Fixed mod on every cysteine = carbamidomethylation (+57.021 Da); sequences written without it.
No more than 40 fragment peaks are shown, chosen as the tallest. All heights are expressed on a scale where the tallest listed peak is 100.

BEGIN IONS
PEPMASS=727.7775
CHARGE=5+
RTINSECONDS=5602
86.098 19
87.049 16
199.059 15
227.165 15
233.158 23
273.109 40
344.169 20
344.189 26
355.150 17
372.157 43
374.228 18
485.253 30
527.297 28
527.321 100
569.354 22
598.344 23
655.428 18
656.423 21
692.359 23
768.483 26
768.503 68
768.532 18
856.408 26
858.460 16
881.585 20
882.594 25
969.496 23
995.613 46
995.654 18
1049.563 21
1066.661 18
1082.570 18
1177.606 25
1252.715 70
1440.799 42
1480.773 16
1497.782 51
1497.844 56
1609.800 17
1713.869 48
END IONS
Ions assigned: 86.098 [L/I immonium] | 527.321 [y(5)] | 569.354 [y(11)++] | 598.344 [b(6)] | 655.428 [y(6)] | 768.503 [y(7)] | 881.585 [y(8)] | 995.654 [y(9)] | 1066.661 [y(10)] | 1082.570 [y(23)-H2O++] | 1252.715 [y(12)] | 1440.799 [y(14)] | 1480.773 [y(15)-NH3] | 1497.844 [y(15)] | 1609.800 [y(16)-NH3] | 1713.869 [y(17)]
Peptide matches:
* SANVILFIDEIHTIVGAGASEGGMDAANILKPALAR [very likely]
Formula: C160H264N44O50S | Backbone bonds with an ion: 12 of 35 | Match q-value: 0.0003 | Taxon: Helicobacter pylori | Precursor neutral mass: 3633.851 Da | Order taken from the database: S1-L6, F7-A19, S20-E21, G23-M24, P32-R36

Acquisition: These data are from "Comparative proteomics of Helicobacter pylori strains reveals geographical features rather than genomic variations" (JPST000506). Experimental condition: organism: Helicobacter pylori. The protein sample was treated with trypsin for digestion.